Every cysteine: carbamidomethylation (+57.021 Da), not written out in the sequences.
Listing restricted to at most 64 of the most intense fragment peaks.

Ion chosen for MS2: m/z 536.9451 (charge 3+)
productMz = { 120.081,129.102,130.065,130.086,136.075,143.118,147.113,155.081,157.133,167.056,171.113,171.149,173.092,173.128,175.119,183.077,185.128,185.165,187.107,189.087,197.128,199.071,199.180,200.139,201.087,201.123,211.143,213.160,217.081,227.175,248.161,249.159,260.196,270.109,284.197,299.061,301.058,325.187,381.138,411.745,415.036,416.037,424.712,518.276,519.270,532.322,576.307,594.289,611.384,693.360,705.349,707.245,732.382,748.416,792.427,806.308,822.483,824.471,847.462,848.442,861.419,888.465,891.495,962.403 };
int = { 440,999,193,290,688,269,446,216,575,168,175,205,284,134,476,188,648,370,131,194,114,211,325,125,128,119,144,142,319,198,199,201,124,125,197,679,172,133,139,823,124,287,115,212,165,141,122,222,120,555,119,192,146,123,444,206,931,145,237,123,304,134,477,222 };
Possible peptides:
  EASEEAGIPNHLLTK (very likely)
Modifications: none | Calculated mass: 1607.8155 Da | Intensity explained: 27% | Measured neutral mass: 1607.813 Da | Order not fixed by the main ion series: E1-A2, S3-E5, A6-I8, P9-N10, H11-L13
Explained peaks:
129.102,y1-H2O
130.086,y1-NH3
147.113,y1
173.092,a2
183.077,b2-H2O
201.087,b2
248.161,y2
270.109,b3-H2O
325.187,int(IPN)
411.745,y7(2+)
532.322,y10(2+)
611.384,y5
822.483,y7

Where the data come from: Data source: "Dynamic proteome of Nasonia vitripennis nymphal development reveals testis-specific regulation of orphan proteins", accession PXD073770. Species sampled: Nasonia vitripennis. Digestion protease: trypsin. Spectra from Q Exactive HF.